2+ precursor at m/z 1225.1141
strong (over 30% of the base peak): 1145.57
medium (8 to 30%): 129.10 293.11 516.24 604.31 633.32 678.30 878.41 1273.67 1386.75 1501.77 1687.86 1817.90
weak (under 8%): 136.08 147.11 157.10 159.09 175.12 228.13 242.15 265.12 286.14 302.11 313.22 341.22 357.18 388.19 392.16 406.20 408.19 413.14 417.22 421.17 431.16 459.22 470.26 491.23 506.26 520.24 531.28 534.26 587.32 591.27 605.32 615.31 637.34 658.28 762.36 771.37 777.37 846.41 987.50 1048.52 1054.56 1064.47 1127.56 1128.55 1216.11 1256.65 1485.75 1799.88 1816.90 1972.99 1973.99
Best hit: no peptide assigned
Observed mass: 2448.214 Da

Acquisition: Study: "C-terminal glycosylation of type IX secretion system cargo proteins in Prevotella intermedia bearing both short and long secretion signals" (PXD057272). Species: Prevotella intermedia ATCC 25611 = DSM 20706. Peptides were generated by digestion with trypsin. Data were collected on Orbitrap Fusion Lumos.